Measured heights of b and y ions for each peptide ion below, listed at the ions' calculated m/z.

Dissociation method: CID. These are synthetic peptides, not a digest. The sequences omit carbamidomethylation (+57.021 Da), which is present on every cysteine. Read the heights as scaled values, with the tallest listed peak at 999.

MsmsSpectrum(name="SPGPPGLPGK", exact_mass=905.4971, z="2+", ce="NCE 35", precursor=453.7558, msms=[
    (361.713,999,"y8(2+)"),
    (568.345,969,"y6"),
    (410.240,682,"y9(2+)"),
    (301.187,653,"y3"),
    (722.420,635,"y8"),
    (606.325,445,"b7"),
    (665.398,373,"y7"),
    (436.219,308,"b5"),
    (333.203,301,"y7(2+)"),
    (185.092,201,"b2"),
    (242.114,140,"b3"),
    (471.293,102,"y5"),
    (284.676,72,"y6(2+)"),
    (760.399,64,"b9"),
    (819.472,44,"y9"),
    (204.134,40,"y2"),
    (703.377,38,"b8"),
    (339.166,31,"b4"),
    (147.113,28,"y1"),
    (414.271,26,"y4"),
    (493.241,15,"b6"),
    (236.150,1,"y5(2+)")
])

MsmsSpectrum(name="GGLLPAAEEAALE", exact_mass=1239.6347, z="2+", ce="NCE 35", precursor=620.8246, msms=[
    (900.431,999,"y9"),
    (1093.589,335,"b12"),
    (341.218,302,"b4"),
    (580.345,265,"b7"),
    (661.304,252,"y6"),
    (980.505,223,"b11"),
    (709.388,148,"b8"),
    (532.261,136,"y5"),
    (228.134,112,"b3"),
    (261.145,87,"y2"),
    (909.468,67,"b10"),
    (732.341,67,"y7"),
    (838.430,56,"b9"),
    (509.308,53,"b6"),
    (1013.515,49,"y10"),
    (403.219,41,"y4"),
    (332.182,32,"y3"),
    (803.378,18,"y8"),
    (438.271,17,"b5"),
    (1126.599,6,"y11")
])

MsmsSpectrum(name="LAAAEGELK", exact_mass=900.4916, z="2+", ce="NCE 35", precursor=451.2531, msms=[
    (717.378,999,"y7"),
    (185.128,388,"b2"),
    (646.341,233,"y6"),
    (575.304,185,"y5"),
    (788.415,134,"y8"),
    (256.166,111,"b3"),
    (260.197,108,"y2"),
    (359.193,68,"y7(2+)"),
    (327.203,57,"b4"),
    (642.309,41,"b7"),
    (755.393,27,"b8"),
    (446.261,23,"y4"),
    (456.245,16,"b5"),
    (394.711,15,"y8(2+)"),
    (147.113,13,"y1"),
    (389.239,7,"y3"),
    (513.267,6,"b6"),
    (288.155,1,"y5(2+)"),
    (323.674,1,"y6(2+)"),
    (223.634,1,"y4(2+)")
])

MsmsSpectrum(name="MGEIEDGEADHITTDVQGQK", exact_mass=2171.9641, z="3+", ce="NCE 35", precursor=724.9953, msms=[
    (871.895,999,"y16(2+)"),
    (928.437,760,"y17(2+)"),
    (1021.469,757,"y19(2+)"),
    (807.374,489,"y15(2+)"),
    (807.833,489,"b15(2+)"),
    (749.860,297,"y14(2+)"),
    (750.320,297,"b14(2+)"),
    (992.958,267,"y18(2+)"),
    (318.112,163,"b3"),
    (876.442,152,"y8"),
    (656.828,133,"y12(2+)"),
    (431.196,74,"b4"),
    (675.265,68,"b6"),
    (559.320,61,"y5"),
    (649.272,61,"b12(2+)"),
    (560.238,55,"b5"),
    (775.394,54,"y7"),
    (989.526,46,"y9"),
    (592.730,45,"b11(2+)"),
    (674.347,39,"y6"),
    (563.796,38,"y10(2+)"),
    (621.310,35,"y11(2+)"),
    (699.796,27,"b13(2+)"),
    (921.397,26,"b17(2+)"),
    (861.329,23,"b8"),
    (1047.394,21,"b10"),
    (1184.452,17,"b11"),
    (460.251,16,"y4"),
    (949.907,15,"b18(2+)"),
    (332.193,15,"y3"),
    (932.367,14,"b9"),
    (495.267,13,"y9(2+)"),
    (1126.585,11,"y10"),
    (732.287,11,"b7"),
    (857.367,6,"b16(2+)"),
    (1297.536,6,"b12"),
    (388.201,6,"y7(2+)"),
    (1241.612,5,"y11"),
    (275.171,4,"y2"),
    (280.164,4,"y5(2+)"),
    (1312.649,3,"y12")
])

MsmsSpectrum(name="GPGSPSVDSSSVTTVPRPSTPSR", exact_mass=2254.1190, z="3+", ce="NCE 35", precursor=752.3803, msms=[
    (979.003,999,"y19(2+)"),
    (837.426,194,"y16(2+)"),
    (779.913,122,"y15(2+)"),
    (886.961,90,"y17(2+)"),
    (930.477,84,"y18(2+)"),
    (1051.030,80,"y21(2+)"),
    (299.135,32,"b4"),
    (736.397,32,"y14(2+)"),
    (1022.519,26,"y20(2+)"),
    (692.881,24,"y13(2+)"),
    (599.831,20,"y11(2+)"),
    (649.365,12,"y12(2+)"),
    (449.249,11,"y8(2+)"),
    (697.315,10,"b8"),
    (582.288,9,"b7"),
    (498.783,8,"y9(2+)"),
    (644.336,6,"y6"),
    (1041.011,5,"b22(2+)"),
    (549.307,3,"y10(2+)"),
    (396.188,3,"b5"),
    (948.969,2,"b20(2+)"),
    (483.220,2,"b6"),
    (547.283,2,"y5"),
    (897.490,2,"y8"),
    (1057.480,2,"b12"),
    (958.411,2,"b11"),
    (871.379,2,"b10"),
    (806.402,2,"b17(2+)"),
    (784.347,1,"b9"),
    (460.251,1,"y4"),
    (1358.643,1,"b15"),
    (898.445,1,"b19(2+)"),
    (262.151,1,"y2"),
    (996.559,1,"y9"),
    (1297.722,1,"y12"),
    (359.204,1,"y3"),
    (1259.575,1,"b14"),
    (997.495,1,"b21(2+)"),
    (1198.654,1,"y11"),
    (212.103,1,"b3"),
    (800.437,1,"y7"),
    (1158.527,1,"b13"),
    (1097.606,1,"y10"),
    (274.145,1,"y5(2+)")
])

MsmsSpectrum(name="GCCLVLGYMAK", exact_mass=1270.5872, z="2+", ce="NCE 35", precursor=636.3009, msms=[
    (569.275,999,"y5"),
    (682.359,933,"y6"),
    (590.242,689,"b5"),
    (703.327,677,"b6"),
    (781.428,655,"y7"),
    (1054.452,559,"b9"),
    (1054.542,559,"y9"),
    (760.348,282,"b7"),
    (894.512,281,"y8"),
    (512.254,273,"y4"),
    (349.190,197,"y3"),
    (923.411,193,"b8"),
    (1125.489,185,"b10"),
    (491.174,183,"b4"),
    (607.790,183,"y10(2+)"),
    (218.059,157,"b2"),
    (218.150,157,"y2"),
    (527.775,153,"y9(2+)"),
    (378.090,95,"b3"),
    (391.217,64,"y7(2+)"),
    (285.141,34,"y5(2+)")
])

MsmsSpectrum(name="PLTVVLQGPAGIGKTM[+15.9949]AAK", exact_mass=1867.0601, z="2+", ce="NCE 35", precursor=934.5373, msms=[
    (1117.603,999,"y12"),
    (1060.582,579,"y11"),
    (1358.746,378,"y14"),
    (905.545,364,"b9"),
    (892.492,315,"y9"),
    (751.471,265,"b7"),
    (861.485,264,"b18(2+)"),
    (1245.662,240,"y13"),
    (722.387,225,"y7"),
    (829.469,198,"y17(2+)"),
    (1146.688,181,"b12"),
    (790.447,175,"b16(2+)"),
    (808.493,174,"b8"),
    (510.329,158,"b5"),
    (623.335,136,"y13(2+)"),
    (623.413,136,"b6"),
    (976.583,131,"b10"),
    (835.471,101,"y8"),
    (1331.805,97,"b14"),
    (411.260,92,"b4"),
    (1457.814,88,"y15"),
    (482.268,87,"y10(2+)"),
    (1033.604,80,"b11"),
    (778.945,75,"y16(2+)"),
    (963.529,72,"y10"),
    (665.365,67,"y6"),
    (1579.888,63,"b16"),
    (537.270,54,"y5"),
    (729.411,48,"y15(2+)"),
    (679.877,38,"y14(2+)"),
    (312.192,38,"b3"),
    (666.406,38,"b14(2+)"),
    (1203.710,31,"b13"),
    (1432.852,30,"b15"),
    (436.222,27,"y4"),
    (1721.962,25,"b18"),
    (559.305,25,"y12(2+)"),
    (1657.931,23,"y17"),
    (1556.883,21,"y16"),
    (1650.925,20,"b17"),
    (289.187,10,"y3"),
    (530.795,6,"y11(2+)"),
    (1771.015,2,"y18")
])